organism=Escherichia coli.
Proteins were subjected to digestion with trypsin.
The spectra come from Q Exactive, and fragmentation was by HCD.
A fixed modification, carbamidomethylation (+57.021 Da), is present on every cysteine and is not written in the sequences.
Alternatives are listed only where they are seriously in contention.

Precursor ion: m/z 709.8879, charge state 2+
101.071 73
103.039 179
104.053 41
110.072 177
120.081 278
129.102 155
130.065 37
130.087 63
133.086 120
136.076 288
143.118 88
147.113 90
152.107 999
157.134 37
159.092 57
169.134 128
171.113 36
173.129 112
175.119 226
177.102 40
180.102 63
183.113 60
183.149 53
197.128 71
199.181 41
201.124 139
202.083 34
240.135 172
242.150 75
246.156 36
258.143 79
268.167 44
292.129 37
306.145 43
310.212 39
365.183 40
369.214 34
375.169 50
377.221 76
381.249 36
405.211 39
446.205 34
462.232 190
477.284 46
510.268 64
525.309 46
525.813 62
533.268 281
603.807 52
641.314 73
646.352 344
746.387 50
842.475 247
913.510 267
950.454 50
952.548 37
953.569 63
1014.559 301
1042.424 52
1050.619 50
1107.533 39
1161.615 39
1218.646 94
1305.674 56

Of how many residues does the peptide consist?
13 residues long.

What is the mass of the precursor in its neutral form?
M = (m/z − 1.00728) × 2 = 1417.761 Da.

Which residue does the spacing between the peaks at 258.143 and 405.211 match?
The peaks are 147.068 apart, matching phenylalanine (F) with residue mass 147.068.

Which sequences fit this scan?
LSGFTAK(cr)LAGTER
Certainty: fairly high

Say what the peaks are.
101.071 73 ?
103.039 179 ?
104.053 41 ?
110.072 177 ?
120.081 278 immonium F
129.102 155 ?
130.065 37 ?
130.087 63 ?
133.086 120 ?
136.076 288 ?
143.118 88 ?
147.113 90 ?
152.107 999 ?
157.134 37 ?
159.092 57 ?
169.134 128 ?
171.113 36 ?
173.129 112 a2
175.119 226 y1
177.102 40 ?
180.102 63 ?
183.113 60 b2-H2O
183.149 53 ?
197.128 71 ?
199.181 41 ?
201.124 139 b2
202.083 34 ?
240.135 172 b3-H2O
242.150 75 int. LAG
246.156 36 ?
258.143 79 b3
268.167 44 int. AK(cr)
292.129 37 int. SGF
306.145 43 int. GFT
310.212 39 int. K(cr)L
365.183 40 ?
369.214 34 int. TAK(cr)
375.169 50 ?
377.221 76 a4
381.249 36 int. AK(cr)L
405.211 39 b4
446.205 34 ?
462.232 190 y4
477.284 46 ?
510.268 64 ?
525.309 46 ?
525.813 62 ?
533.268 281 y5
603.807 52 ?
641.314 73 ?
646.352 344 y6
746.387 50 ?
842.475 247 y7
913.510 267 y8
950.454 50 ?
952.548 37 ?
953.569 63 ?
1014.559 301 b10
1042.424 52 ?
1050.619 50 ?
1107.533 39 ?
1161.615 39 y10
1218.646 94 y11
1305.674 56 y12

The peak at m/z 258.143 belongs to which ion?
Identity of m/z 258.143: b3 - the first 3 residues (LSG), charge 1+.